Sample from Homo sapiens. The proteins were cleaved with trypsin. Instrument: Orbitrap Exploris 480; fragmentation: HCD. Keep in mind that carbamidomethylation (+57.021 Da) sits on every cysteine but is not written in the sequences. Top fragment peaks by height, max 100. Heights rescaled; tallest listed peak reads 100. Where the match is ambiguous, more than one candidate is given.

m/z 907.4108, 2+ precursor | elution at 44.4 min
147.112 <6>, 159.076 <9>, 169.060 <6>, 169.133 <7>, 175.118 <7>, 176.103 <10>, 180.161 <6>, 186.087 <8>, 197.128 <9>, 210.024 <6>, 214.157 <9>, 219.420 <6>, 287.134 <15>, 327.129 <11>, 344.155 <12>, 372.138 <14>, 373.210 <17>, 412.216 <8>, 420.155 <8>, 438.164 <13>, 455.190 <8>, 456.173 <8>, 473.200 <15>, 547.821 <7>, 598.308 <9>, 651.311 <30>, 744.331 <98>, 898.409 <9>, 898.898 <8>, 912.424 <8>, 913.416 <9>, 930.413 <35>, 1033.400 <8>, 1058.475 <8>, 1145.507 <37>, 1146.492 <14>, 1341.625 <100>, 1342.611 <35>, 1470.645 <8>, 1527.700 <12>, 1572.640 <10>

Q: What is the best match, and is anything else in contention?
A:
1) TGQGEPVSQWPCNPEK, probability 0.99

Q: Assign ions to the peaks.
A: 147.112: y1 | 159.076: b2 | 169.133: int(PV-28) | 186.087: int(GQ) | 197.128: int(PV) | 287.134: b3 | 327.129: b4-17 | 344.155: b4 | 373.210: y3 | 412.216: int(PVSQ) | 455.190: b5-18 | 456.173: b5-17 | 473.200: b5 | 651.311: b7-18 | 744.331: y6 | 898.409: prec-18(2+) | 898.898: prec-17(2+) | 930.413: y7 | 1058.475: y8 | 1145.507: y9 | 1341.625: y11 | 1470.645: y12 | 1527.700: y13